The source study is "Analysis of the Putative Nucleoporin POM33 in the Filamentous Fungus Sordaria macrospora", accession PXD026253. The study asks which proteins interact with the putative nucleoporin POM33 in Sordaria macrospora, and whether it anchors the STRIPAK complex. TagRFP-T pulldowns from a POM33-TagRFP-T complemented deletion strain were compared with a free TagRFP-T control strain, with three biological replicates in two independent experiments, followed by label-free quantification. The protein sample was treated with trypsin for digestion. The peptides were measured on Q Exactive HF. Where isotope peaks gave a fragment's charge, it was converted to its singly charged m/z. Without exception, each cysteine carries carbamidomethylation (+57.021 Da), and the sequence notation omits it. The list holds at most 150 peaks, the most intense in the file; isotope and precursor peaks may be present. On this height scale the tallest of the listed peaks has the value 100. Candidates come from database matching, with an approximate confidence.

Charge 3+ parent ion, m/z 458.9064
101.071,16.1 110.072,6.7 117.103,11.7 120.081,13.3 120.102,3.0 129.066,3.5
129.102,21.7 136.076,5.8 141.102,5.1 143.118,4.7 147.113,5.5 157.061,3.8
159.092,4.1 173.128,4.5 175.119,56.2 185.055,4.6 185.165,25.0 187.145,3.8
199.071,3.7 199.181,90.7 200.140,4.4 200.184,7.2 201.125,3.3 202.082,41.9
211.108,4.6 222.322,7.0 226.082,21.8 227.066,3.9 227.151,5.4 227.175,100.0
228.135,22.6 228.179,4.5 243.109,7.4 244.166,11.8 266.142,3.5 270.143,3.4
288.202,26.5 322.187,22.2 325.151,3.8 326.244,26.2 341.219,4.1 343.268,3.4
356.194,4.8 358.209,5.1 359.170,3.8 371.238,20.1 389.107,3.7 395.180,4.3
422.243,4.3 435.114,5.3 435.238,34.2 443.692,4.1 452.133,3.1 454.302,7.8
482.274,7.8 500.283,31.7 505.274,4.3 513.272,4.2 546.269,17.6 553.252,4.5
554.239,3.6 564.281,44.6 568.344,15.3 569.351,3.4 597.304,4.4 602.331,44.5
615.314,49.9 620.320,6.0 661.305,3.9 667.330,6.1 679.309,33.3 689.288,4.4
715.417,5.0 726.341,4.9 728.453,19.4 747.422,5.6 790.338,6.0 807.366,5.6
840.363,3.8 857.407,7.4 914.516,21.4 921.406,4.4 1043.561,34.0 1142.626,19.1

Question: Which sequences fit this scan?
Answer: LLVQNQDEM(ox)IR [almost certain]

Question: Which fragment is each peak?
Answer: 175.119: y1, 288.202: y2, 435.238: y3, 564.281: y4, 679.309: y5, 807.366: y6, 921.406: y7, 227.175: b2, 326.244: b3, 454.302: b4, 568.344: b5, 371.238: y3-CH4SO, 500.283: y4-CH4SO, 546.269: y4-H2O, 615.314: y5-CH4SO, 790.338: y6-NH3, 395.180: y6-H2O²⁺, 857.407: y7-CH4SO, 199.181: a2, 200.140: int VQ-CO, 228.135: int VQ, 243.109: int QN, 341.219: int LVQ, 101.071: immonium Q, 200.184: a2+i, 228.179: b2+i, 569.351: b5+i